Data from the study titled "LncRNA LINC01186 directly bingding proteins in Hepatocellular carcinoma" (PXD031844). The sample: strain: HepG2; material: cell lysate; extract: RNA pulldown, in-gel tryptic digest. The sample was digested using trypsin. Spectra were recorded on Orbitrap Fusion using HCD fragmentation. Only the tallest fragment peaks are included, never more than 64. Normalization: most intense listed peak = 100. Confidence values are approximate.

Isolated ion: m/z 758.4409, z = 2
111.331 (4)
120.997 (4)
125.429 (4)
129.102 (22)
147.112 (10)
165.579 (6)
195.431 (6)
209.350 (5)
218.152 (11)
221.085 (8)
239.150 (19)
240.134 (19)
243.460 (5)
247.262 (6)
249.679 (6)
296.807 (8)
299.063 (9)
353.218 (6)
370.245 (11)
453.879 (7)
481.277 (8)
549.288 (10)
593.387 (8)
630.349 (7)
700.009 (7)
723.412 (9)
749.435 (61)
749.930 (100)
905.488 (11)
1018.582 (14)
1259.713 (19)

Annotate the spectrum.
129.102 y1-H2O
147.112 y1
218.152 y2
239.150 b2-H2O
240.134 b2-NH3
353.218 b3-NH3
370.245 b3
481.277 b4-NH3
549.288 y5
593.387 b5-H2O
630.349 y6-H2O
723.412 b6-NH3
749.435 parent-H2O++
749.930 parent-NH3++
905.488 y8
1018.582 y9
1259.713 y11

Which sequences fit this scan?
QKLQLEKVTTEAK
Match confidence: near certain

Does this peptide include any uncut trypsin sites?
After K2 and K7; 2 in total.

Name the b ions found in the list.
b3.

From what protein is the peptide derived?
Myosin-14 (MYH14, Q7Z406), residues 984 to 996 (other genes whose proteins hold it: 1).